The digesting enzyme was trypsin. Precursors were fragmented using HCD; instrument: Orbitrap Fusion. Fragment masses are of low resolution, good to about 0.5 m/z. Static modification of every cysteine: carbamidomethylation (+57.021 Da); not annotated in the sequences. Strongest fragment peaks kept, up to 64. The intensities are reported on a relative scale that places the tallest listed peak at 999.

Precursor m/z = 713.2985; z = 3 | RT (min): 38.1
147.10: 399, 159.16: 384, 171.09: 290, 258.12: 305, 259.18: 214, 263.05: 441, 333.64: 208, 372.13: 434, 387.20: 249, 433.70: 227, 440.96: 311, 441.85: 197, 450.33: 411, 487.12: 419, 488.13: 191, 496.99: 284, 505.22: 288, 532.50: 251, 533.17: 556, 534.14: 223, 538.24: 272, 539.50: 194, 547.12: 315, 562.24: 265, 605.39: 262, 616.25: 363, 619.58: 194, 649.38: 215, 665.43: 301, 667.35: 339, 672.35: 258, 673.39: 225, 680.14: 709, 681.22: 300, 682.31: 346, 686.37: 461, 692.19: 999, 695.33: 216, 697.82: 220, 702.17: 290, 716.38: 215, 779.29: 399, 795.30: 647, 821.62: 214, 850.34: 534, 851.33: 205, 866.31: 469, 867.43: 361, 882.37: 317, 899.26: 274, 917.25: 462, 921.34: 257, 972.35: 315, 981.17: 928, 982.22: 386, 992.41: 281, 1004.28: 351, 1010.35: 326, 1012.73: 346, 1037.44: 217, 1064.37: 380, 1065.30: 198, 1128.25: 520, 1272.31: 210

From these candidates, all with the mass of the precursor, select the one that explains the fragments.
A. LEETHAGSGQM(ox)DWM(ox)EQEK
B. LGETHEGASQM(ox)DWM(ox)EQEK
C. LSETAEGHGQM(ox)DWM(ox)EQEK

LGETHEGASQM(ox)DWM(ox)EQEK (B).

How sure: near certain, 99%
Interpreted peaks:
981.17  y7
680.14  y5
795.30  b8
533.17  y4
1128.25  y8
866.31  y6
147.10  y1
982.22  y7+i
159.16  imm(W)
1012.73  y17²⁺
667.35  b6
1010.35  b10
882.37  b9
681.22  y5+i
171.09  b2
992.41  b10-H2O
538.24  b5
672.35  y10²⁺
387.20  y3-NH3
433.70  y6²⁺
534.14  y4+i
1272.31  b12